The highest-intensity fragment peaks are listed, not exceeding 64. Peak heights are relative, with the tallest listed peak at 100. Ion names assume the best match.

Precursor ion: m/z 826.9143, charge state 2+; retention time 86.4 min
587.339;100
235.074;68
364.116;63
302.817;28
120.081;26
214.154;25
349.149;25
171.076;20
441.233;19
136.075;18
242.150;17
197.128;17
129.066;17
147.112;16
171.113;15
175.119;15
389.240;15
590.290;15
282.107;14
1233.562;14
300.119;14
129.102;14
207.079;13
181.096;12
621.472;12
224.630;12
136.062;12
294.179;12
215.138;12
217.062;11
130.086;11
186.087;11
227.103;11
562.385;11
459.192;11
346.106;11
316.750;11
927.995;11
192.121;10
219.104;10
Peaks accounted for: 147.112 = y1, 389.240 = y3, 587.339 = y5, 235.074 = b2, 364.116 = b3, 129.102 = y1-H2O, 130.086 = y1-NH3, 171.076 = b2-CH4SO, 217.062 = b2-H2O, 300.119 = b3-CH4SO, 346.106 = b3-H2O, 459.192 = b4-H2O, 207.079 = a2, 186.087 = internal GQ, 197.128 = internal TL-H2O, 214.154 = internal IQ-CO, 215.138 = internal TL, 242.150 = internal IQ, 349.149 = internal QYG, 441.233 = internal PTLE, 136.075 = imm Y
Shortlist:
1. M[Oxidation]SEIQYGQIPTLEK	90%
Modifications: oxidation on M1
Elemental formula: C72H117N17O25S
Monoisotopic mass: 1651.8127 Da
Precursor error: +0.8 ppm
Matched intensity: 66%
Cleavages seen: 5 of 13
Protein match: Chaperone protein ClpB (clpB, B4EUX6)
Organism: Proteus mirabilis
Order not fixed by the main ion series: M1-S2, I4-I9, P10-T11, L12-E13

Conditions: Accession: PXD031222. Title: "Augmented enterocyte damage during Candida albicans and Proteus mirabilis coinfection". The study covers Candida albicans and Proteus mirabilis HI4320. Sample details: strain: HI4320; medium: KBM cell culture medium; treatment: none (unconditioned medium); time: 5 h. The peptides result from digestion with trypsin. The spectra were recorded on Q Exactive HF.